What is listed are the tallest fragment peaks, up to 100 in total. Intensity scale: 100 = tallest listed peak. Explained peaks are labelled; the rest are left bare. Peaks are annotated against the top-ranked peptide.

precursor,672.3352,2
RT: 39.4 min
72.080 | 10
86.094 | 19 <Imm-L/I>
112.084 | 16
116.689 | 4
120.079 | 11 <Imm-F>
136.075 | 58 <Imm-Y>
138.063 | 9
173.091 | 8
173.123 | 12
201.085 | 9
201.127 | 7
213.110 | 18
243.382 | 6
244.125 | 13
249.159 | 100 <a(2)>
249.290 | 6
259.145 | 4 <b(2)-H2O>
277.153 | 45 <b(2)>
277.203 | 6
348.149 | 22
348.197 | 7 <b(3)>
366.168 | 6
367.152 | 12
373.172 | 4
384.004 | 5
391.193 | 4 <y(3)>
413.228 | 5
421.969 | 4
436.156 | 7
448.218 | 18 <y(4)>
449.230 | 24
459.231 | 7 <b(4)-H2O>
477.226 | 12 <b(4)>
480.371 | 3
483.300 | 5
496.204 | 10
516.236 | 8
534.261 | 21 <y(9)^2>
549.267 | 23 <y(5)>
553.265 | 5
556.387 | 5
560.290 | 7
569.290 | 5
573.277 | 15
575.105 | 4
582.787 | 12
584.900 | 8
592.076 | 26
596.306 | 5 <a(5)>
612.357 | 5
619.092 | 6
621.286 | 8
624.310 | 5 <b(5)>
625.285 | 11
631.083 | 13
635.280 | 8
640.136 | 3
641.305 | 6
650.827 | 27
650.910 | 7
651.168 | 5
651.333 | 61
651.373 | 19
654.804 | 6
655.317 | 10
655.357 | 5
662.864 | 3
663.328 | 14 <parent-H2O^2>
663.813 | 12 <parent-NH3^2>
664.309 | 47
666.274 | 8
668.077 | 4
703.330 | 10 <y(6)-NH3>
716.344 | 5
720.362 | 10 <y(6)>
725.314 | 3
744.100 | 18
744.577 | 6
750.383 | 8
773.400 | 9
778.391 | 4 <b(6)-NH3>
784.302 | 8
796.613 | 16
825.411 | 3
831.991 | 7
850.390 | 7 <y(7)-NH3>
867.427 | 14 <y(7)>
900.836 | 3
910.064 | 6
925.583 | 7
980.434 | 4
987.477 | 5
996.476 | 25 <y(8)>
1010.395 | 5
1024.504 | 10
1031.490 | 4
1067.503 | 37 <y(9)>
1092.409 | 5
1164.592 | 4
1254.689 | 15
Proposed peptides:
* YLAEFK(carb)TGSER 0.90
PTMs: carbamylation on K6
Precursor error: +3.1 ppm
Intensity explained: 39%
Stretches of unproven order: Y1-L2, S9-R11

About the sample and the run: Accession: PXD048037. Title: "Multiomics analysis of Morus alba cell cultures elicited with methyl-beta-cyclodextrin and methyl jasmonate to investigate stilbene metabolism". Sample from Morus alba. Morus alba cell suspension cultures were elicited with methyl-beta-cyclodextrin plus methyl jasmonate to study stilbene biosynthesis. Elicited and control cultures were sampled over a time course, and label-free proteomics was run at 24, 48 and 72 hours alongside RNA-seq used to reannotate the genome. Recorded for this sample: material: suspension culture cells; extract: total protein, phenol extraction, tryptic digest. The protein sample was treated with trypsin for digestion. Tandem mass spectra were obtained on 6550 iFunnel Q-TOF LC/MS by means of CID fragmentation.